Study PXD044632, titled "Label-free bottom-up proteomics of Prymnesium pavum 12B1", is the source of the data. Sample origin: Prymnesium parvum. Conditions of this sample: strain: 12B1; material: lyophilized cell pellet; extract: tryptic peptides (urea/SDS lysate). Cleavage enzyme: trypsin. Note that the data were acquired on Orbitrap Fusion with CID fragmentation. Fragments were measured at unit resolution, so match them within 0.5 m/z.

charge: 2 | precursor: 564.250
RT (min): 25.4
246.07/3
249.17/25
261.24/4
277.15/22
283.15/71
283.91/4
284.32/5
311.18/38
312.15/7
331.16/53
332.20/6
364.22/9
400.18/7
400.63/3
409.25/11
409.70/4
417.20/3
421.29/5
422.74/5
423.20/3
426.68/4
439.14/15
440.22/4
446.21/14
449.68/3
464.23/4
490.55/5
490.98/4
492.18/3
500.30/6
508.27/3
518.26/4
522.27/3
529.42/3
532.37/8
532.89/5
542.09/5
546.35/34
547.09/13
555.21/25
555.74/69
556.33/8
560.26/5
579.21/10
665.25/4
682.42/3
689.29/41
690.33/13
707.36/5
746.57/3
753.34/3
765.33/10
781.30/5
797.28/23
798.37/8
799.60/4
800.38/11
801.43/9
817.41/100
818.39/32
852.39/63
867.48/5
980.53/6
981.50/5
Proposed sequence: FYQENDPSK
Confidence: 99%
Modified residues: none; Elemental formula: C50H70N12O18; Explained intensity: 53%; Bonds covered: 6 of 8; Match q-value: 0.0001; Source protein: Thioredoxin domain-containing protein (AB1Y20_015112, A0AB34JXH3); Taxon: Prymnesium parvum
Peaks accounted for:
mz,ion
283.15,a2
311.18,b2
331.16,y3
409.25,y7^2
421.29,b3-18
439.14,b3
440.22,b3+i
446.21,y4
555.21,prec-18^2
560.26,y5
665.25,b5-17
689.29,y6
690.33,y6+i
797.28,b6
798.37,b6+i
800.38,y7-17
817.41,y7
818.39,y7+i
980.53,y8